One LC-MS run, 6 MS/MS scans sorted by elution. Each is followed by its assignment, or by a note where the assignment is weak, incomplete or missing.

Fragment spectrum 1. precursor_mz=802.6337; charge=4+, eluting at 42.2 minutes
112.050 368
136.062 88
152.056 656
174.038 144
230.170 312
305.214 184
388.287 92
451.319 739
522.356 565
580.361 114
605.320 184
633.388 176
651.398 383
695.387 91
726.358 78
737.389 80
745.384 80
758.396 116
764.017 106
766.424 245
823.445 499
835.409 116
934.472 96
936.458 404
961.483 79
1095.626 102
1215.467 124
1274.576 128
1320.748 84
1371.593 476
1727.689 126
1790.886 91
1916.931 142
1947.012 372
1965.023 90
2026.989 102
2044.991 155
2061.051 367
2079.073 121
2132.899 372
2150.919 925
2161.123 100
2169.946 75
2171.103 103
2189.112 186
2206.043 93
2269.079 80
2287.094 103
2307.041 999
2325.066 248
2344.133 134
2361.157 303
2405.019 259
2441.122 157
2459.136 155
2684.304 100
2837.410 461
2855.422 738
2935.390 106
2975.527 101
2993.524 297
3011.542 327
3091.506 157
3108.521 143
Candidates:
- (tmtpro)-SS(ph)SK(tmtpro)DS(ph)RPSQAAGDNQGDEAK(tmtpro), probability 20%
- (tmtpro)-S(ph)SSK(tmtpro)DS(ph)RPSQAAGDNQGDEAK(tmtpro), probability 20%
- (tmtpro)-SSS(ph)K(tmtpro)DS(ph)RPSQAAGDNQGDEAK(tmtpro), probability 15%
- (tmtpro)-SS(ph)SK(tmtpro)DSRPS(ph)QAAGDNQGDEAK(tmtpro), probability 10%
Same sequence; the site is what is uncertain.
Ions assigned (first sequence):
y1	451.319
y2	522.356
y5	823.445
y3	651.398
y4	766.424
tag ion	305.214
y3-H2O	633.388
b18-H3PO4	2459.136
b14-H3PO4	2044.991
y16-H3PO4	1916.931
b8-H3PO4 2+	758.396
b16-H3PO4	2287.094
b5-H3PO4	1095.626
y6-NH3	934.472

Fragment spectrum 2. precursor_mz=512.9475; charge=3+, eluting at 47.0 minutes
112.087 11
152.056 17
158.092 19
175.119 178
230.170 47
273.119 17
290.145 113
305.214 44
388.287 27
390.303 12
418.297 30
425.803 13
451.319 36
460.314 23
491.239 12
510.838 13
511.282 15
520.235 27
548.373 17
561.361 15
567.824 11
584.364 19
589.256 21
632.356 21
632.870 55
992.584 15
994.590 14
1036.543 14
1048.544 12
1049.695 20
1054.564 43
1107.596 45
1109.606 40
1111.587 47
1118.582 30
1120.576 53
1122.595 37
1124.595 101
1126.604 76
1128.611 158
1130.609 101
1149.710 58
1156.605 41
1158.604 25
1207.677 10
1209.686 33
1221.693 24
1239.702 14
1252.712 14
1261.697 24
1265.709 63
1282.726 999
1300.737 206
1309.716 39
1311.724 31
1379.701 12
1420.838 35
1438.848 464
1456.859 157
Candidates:
- (tmtpro)-LK(tmtpro)S(ph)TEDR, probability 99%
Elemental formula: C50[13C]14H112N13[15N]4O23P | Theoretical neutral mass: 1535.8206 Da | Protein: Transcription intermediary factor 1-alpha (Trim24, Q64127) | Taxon: Mus musculus | Stretches of unproven order: T4-E5
Ions assigned:
y1	175.119
y2	290.145
b5-H3PO4	1149.710
b6-H3PO4 2+	632.870
tag ion	305.214
b1	418.297
y4	520.235
b3-H3PO4 2+	460.314
y5-H3PO4	589.256
y1-NH3	158.092
y2-NH3	273.119
y6-H3PO4 2+	511.282
b2 2+	425.803
b4-H3PO4 2+	510.838
a1	390.303
R-NH3 immonium	112.087

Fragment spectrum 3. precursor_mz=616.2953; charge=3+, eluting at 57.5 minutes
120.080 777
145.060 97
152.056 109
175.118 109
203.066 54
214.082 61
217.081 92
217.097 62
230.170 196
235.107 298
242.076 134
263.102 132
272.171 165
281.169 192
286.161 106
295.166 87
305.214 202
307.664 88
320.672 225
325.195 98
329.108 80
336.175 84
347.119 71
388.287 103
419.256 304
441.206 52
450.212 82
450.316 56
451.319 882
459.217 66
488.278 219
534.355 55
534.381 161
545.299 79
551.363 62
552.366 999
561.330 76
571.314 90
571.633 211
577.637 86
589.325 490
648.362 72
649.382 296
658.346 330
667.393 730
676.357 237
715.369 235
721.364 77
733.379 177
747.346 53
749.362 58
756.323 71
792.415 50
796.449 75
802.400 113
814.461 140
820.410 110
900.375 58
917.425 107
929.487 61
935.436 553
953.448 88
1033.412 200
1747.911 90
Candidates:
- (tmtpro)-NS(ph)TSGSDFDTK(tmtpro), probability 95%
Elemental formula: C62[13C]14H122N15[15N]4O31P | Theoretical neutral mass: 1845.8643 Da | Protein: Transcriptional regulator ATRX (Atrx, Q61687) | Taxon: Mus musculus | Stretches of unproven order: S2-S6
Ions assigned:
y2	552.366
y1	451.319
F immonium	120.080
y3	667.393
b7-H3PO4	935.436
b3-H3PO4	589.325
b1	419.256
DF-CO internal	235.107
y3-H2O	649.382
b4-H3PO4	676.357
b2-H3PO4	488.278
tag ion	305.214
b7	1033.412
b5-H3PO4	733.379
y4	814.461
DF internal	263.102
b6-H3PO4	820.410
y3-H2O 2+	325.195
SG internal	145.060
DT internal	217.081
y4-H2O	796.449
SGSD internal	347.119
b4-H2O	756.323
y5	929.487
b6-H2O	900.375
y2-H2O	534.355
SD internal	203.066

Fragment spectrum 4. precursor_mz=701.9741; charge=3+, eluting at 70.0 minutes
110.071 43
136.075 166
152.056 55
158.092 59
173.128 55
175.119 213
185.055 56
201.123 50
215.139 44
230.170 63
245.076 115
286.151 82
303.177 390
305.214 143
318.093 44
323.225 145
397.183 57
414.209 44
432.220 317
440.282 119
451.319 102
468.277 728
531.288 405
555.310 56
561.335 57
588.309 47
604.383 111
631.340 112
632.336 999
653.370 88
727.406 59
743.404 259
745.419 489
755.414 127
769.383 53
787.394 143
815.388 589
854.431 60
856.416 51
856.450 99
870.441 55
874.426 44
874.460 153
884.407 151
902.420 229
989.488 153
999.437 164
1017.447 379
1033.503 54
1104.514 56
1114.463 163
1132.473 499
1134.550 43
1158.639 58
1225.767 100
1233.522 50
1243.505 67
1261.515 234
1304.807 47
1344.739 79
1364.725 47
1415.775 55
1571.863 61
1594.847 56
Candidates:
- (tmtpro)-YYS(ph)DSDDELTVEQR, probability 85%
- (tmtpro)-YYSDS(ph)DDELTVEQR, probability 10%
Same sequence; the site is what is uncertain.
Elemental formula: C80[13C]7H132N19[15N]2O37P | Theoretical neutral mass: 2102.9006 Da | Protein: Biorientation of chromosomes in cell division protein 1-like 1 (Bod1l, E9Q6J5) | Taxon: Mus musculus | Stretches of unproven order: S3-S5
Ions assigned (first sequence):
y5	632.336
b1	468.277
b4-H3PO4	815.388
b7-H3PO4	1132.473
y6	745.419
y4	531.288
y2	303.177
b6-H3PO4	1017.447
y3	432.220
b8-H3PO4	1261.515
b5-H3PO4	902.420
y1	175.119
Y immonium	136.075
y7	874.460
y8	989.488
tag ion	305.214
a1	440.282
DE internal	245.076
b2	631.340
y7-H2O	856.450
y2-NH3	286.151
y6-H2O	727.406
y1-NH3	158.092
y9	1104.514
TV-CO internal	173.128
TV internal	201.123
LT internal	215.139
DSD internal	318.093
y3-H2O	414.209

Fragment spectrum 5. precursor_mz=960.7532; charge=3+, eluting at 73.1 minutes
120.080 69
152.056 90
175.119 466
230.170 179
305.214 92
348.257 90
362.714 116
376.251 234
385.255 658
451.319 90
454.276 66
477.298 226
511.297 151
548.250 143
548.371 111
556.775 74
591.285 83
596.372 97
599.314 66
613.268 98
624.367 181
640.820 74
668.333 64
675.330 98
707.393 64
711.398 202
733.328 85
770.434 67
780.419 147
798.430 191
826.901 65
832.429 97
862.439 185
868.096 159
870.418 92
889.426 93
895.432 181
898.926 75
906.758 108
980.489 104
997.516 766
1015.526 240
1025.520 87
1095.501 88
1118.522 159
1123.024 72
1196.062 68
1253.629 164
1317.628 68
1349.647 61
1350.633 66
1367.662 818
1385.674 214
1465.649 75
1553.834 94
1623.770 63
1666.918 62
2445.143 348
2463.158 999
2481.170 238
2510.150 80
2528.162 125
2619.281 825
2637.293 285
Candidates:
- (tmtpro)-ATFSSM(ox)SGLDSVS(ph)DSGEGRGS(ph)PLR, probability 50%
- (tmtpro)-ATFSSM(ox)SGLDS(ph)VSDSGEGRGS(ph)PLR, probability 45%
- (tmtpro)-ATFSSM(ox)S(ph)GLDSVSDSGEGRGS(ph)PLR, probability 5%
Same sequence; the site is what is uncertain.
Protein: LIM domain only 7 (Lmo7, A0AAQ4VMW3) | Taxon: Mus musculus
Ions assigned (first sequence):
y10-H3PO4	997.516
y3	385.255
y1	175.119
b1	376.251
b2	477.298
b4	711.398
b5	798.430
b3	624.367
b10-CH4SO	1253.629
y5-H3PO4	511.297
b5-H2O	780.419
y10 2+	548.250
y7-H3PO4 2+	362.714
a3	596.372
tag ion	305.214
a1	348.257
y10	1095.501
b8-CH4SO	1025.520
y14-H3PO4 2+	733.328
y14-H3PO4	1465.649
y11-H3PO4 2+	556.775
F immonium	120.080
b10	1317.628
a5	770.434
y4-H3PO4	454.276

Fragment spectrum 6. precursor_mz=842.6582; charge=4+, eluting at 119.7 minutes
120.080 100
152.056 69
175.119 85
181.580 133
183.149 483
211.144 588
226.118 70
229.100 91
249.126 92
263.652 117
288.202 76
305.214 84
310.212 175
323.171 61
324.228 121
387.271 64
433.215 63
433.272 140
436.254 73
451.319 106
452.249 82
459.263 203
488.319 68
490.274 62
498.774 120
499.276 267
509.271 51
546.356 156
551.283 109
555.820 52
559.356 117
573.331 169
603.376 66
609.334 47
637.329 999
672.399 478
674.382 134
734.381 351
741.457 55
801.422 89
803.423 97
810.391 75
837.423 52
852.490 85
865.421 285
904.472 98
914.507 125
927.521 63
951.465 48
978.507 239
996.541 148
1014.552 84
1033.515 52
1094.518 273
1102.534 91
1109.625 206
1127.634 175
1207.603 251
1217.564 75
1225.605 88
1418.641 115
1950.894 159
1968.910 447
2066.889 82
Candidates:
- (tmtpro)-M(ox)GQPMLPILPPQLDSNDS(ph)ETEDATVLR, probability 95%
Elemental formula: C134[13C]7H233N34[15N]2O52PS2 | Theoretical neutral mass: 3366.6049 Da | Protein: FK506-binding protein 15 (Fkbp15, Q6P9Q6) | Taxon: Mus musculus | Stretches of unproven order: P7-L9, P10-S18
Ions assigned:
b3	637.329
y18-H3PO4	1968.910
b4	734.381
b5	865.421
b6	978.507
b3-CH4SO	573.331
y6	674.382
b6-CH4SO	914.507
LPI internal	324.228
y5	559.356
y13-H3PO4	1418.641
PPQLD internal	551.283
y8	904.472
y7	803.423
y10-H3PO4	1102.534
b5-CH4SO	801.422
y1	175.119
tag ion	305.214
b1	452.249
y18	2066.889
y2	288.202
y11-H3PO4	1217.564
LPPQ internal	436.254
y4	488.319
y3	387.271
PPQ internal	323.171
a5	837.423
y9	1033.515
b2	509.271
a3	609.334

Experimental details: Biological source: Mus musculus. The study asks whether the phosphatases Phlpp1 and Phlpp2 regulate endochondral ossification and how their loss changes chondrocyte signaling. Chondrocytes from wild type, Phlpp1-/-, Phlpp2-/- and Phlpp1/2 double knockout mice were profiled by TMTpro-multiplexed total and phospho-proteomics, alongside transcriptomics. The sample: material: chondrocytes; extract: phosphopeptide enriched (Fe-NTA); fraction: 01. Digestion was done with trypsin. Instrument of acquisition: Orbitrap Fusion Lumos.